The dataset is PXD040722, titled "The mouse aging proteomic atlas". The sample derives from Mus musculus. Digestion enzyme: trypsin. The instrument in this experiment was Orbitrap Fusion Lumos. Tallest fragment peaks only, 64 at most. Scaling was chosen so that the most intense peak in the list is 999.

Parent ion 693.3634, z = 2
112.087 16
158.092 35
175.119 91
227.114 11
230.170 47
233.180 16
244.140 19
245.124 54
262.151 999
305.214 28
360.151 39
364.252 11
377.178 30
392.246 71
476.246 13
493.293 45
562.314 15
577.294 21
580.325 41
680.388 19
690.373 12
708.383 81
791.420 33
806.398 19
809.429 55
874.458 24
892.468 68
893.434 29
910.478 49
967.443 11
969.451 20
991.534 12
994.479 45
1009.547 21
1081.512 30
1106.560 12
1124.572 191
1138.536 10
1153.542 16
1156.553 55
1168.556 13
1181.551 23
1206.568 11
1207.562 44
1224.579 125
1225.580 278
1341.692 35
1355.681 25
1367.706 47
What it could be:
#1 (+304.21)-STSQTTVDSR 99%
Elemental formula: C49[13C]7H97N15[15N]2O23
Monoisotopic mass: 1384.7119 Da
Error: +0.3 ppm
Intensity explained: 72%
Backbone bonds with an ion: 9 of 9
Protein match: Ubiquinone biosynthesis O-methyltransferase, mitochondrial (Coq3, Q8BMS4)
Protein's organism: Mus musculus
Observed mass: 1384.712 Da
Peptide ends: one end was not made by the enzyme
Fragment ions: 175.12 is y1; 262.15 is y2; 377.18 is y3; 476.25 is y4; 577.29 is y5; 806.40 is y7; 893.43 is y8; 994.48 is y9; 392.25 is b1; 493.29 is b2; 580.33 is b3; 708.38 is b4; 809.43 is b5; 910.48 is b6; 1009.55 is b7; 1124.57 is b8; 158.09 is y1-NH3; 244.14 is y2-H2O; 245.12 is y2-NH3; 360.15 is y3-NH3; 562.31 is b3-H2O; 690.37 is b4-H2O; 791.42 is b5-H2O; 892.47 is b6-H2O; 991.53 is b7-H2O; 1106.56 is b8-H2O; 364.25 is a1; 680.39 is a4; 112.09 is imm(R-NH3); 305.21 is whole tag